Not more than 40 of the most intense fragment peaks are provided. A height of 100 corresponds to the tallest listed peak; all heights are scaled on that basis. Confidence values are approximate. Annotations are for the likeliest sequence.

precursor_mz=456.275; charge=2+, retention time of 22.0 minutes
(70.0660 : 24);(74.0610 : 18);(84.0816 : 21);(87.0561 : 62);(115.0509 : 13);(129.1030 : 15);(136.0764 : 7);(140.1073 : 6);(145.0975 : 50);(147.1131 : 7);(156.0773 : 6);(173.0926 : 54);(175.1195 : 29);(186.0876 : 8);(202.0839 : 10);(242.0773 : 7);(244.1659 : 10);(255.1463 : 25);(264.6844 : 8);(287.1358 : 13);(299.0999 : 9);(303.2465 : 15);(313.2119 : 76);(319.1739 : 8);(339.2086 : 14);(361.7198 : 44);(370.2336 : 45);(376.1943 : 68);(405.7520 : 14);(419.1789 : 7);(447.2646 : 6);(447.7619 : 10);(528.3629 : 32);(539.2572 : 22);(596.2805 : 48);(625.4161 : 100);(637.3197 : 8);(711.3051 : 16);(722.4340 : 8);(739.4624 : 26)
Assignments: 625.4161 (y5), 313.2119 (y5^2), 87.0561 (N immonium), 173.0926 (b2), 145.0975 (a2), 370.2336 (y6^2), 361.7198 (y6-NH3^2), 528.3629 (y4), 175.1195 (y1), 739.4624 (y6), 70.0660 (P immonium), 84.0816 (K-NH3 immonium), 74.0610 (a1), 405.7520 (y7^2), 287.1358 (b3), 447.7619 (precursor-NH3^2), 264.6844 (y4^2), 722.4340 (y6-NH3), 186.0876 (int. AN)
Plausible peptides:
  TANPPKKR, probability 0.98
Calculated monoisotopic mass: 910.5348 Da
Intensity explained: 66%
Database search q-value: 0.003
Source protein: Serine/threonine-protein phosphatase PP1-beta catalytic subunit (PPP1CB, P62140)
Location: 320-327

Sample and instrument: Organism(s): Homo sapiens. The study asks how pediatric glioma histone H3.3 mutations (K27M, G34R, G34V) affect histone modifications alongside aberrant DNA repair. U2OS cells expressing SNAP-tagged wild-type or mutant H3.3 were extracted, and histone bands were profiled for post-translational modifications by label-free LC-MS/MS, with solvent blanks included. Sample conditions: strain: U2OS; material: cells (histone gel bands from total extract). Proteins were subjected to digestion with trypsin. The instrument was Q Exactive HF, and the fragmentation method was HCD.